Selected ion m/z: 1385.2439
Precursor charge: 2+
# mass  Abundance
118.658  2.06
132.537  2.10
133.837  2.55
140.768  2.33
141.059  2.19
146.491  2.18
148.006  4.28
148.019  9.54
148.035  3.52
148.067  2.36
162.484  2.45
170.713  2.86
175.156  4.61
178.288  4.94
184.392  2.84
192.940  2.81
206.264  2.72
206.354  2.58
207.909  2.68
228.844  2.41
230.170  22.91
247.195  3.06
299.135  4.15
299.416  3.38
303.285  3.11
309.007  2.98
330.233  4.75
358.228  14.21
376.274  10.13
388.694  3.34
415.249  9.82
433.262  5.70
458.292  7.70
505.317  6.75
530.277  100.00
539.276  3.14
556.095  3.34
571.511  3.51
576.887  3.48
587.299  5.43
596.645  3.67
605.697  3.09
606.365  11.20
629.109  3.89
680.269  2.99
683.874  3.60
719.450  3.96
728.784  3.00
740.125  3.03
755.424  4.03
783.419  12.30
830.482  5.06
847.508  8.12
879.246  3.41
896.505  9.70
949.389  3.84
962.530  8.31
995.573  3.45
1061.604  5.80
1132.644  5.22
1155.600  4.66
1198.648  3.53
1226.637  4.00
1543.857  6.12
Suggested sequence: [+229.1629]-QGN[+0.9840]GPVLVC[+57.0215]APSNIAVDQLTEK[+229.1629]
Conf.: 0.99
Modified residues: a TMT 6/10/11-plex tag on the N-terminus, deamidation on N3, carbamidomethylation on C9 and a TMT 6/10/11-plex tag on K22
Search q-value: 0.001
Protein match: Regulator of nonsense transcripts 1 (Upf1, Q9EPU0)
Precursor neutral mass: 2768.473 Da
Order not shown by the fragments: P5-V6, P11-I14
Peak labels:
- 230.170: whole tag
- 299.135: PSN internal
- 330.233: a1
- 358.228: b1
- 376.274: y1
- 415.249: b2
- 505.317: y2
- 530.277: b3
- 587.299: b4
- 606.365: y3
- 719.450: y4
- 755.424: a6
- 783.419: b6
- 830.482: y5-NH3
- 847.508: y5
- 896.505: b7
- 962.530: y6
- 995.573: b8
- 1061.604: y7
- 1132.644: y8
- 1155.600: b9
- 1198.648: a10
- 1226.637: b10
- 1543.857: y12

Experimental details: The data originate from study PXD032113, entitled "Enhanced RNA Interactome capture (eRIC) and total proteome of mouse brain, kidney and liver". Sample: Mus musculus. Sample details: strain: C57BL/6J; genotype: wild type. Cleaved with trypsin. The mass spectrometer used for acquisition was Orbitrap Fusion Lumos.